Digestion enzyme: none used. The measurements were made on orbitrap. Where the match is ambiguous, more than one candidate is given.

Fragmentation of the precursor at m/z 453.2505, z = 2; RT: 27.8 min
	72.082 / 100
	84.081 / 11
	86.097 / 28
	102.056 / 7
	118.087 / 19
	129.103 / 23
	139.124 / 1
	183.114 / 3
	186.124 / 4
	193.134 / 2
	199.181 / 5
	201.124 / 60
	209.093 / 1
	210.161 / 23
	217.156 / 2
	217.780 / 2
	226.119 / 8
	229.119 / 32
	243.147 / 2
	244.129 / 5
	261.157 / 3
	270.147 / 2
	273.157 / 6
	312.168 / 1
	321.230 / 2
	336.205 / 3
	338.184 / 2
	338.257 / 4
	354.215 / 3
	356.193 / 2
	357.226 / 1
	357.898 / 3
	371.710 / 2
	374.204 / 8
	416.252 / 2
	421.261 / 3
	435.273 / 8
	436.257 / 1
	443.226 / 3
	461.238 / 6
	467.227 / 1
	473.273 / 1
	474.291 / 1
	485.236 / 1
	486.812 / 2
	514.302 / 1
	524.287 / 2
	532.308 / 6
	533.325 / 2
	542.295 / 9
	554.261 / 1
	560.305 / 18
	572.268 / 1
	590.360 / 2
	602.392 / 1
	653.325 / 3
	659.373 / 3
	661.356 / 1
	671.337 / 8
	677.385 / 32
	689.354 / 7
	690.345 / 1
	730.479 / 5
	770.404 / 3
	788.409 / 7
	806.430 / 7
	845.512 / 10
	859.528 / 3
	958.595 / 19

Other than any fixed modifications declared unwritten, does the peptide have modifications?
The answer is no.

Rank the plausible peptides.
{"VESGKTSVV": 0.99}

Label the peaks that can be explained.
Imm-V: 72.082
Imm-K-17: 84.081
Imm-E: 102.056
y1: 118.087
internal GK: 186.124
a2: 201.124
y2: 217.156
b2: 229.119
internal SGK: 273.157
internal SGKT: 374.204
internal KTSV: 416.252
y5: 533.325
y6: 590.360
y7-18: 659.373
a7: 661.356
b7-18: 671.337
y7: 677.385
b7: 689.354
b8-18: 770.404
b8: 788.409
y8: 806.430